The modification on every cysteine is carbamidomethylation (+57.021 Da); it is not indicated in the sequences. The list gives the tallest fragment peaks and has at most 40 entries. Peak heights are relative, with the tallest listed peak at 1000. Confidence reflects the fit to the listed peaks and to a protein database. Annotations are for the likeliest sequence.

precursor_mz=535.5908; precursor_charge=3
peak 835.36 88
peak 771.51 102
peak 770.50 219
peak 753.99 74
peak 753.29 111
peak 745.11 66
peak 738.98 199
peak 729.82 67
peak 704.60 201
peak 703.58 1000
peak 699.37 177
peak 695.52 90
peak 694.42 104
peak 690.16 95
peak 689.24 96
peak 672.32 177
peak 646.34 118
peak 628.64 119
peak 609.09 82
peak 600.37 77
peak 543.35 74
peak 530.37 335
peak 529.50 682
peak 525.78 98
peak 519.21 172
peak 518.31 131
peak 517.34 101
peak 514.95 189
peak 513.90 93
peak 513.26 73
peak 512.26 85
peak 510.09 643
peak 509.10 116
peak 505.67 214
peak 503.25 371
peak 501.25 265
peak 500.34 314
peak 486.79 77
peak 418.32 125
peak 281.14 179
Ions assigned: {"512.26": "y4+", "672.32": "y5+ +C", "835.36": "y6+ +Y", "418.32": "y6++", "503.25": "y8++ +VA", "689.24": "y11++ +CPD", "738.98": "y12++ +V", "600.37": "b5+", "699.37": "b6+ +V", "770.50": "b7+ +A", "529.50": "prec-H2O+++", "771.51": "b7+ isotope"}
Proposed sequence: KVCPDVAYCVEHK
Assignment confidence: 0.99
Also possible: none
Mods: only the fixed ones
Formula: C69H109N19O21S2
Mass error: +1.2 ppm
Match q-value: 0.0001
Protein: DNA ligase (ligA, A0ABT5UTA0)
Order taken from the database: C3-D5, V10-K13

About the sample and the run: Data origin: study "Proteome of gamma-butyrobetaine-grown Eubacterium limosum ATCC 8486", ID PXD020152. The analysed material came from Eubacterium limosum. Conditions of this sample: strain: ATCC 8486; genome: CP019962.1; material: cells; treatment: gamma-butyrobetaine as growth substrate; dose: 50 mM; medium: defined anaerobic low salt medium. Digestion was done with trypsin. Acquired on Orbitrap Fusion. The fragment scans are low resolution (about ±0.5 m/z).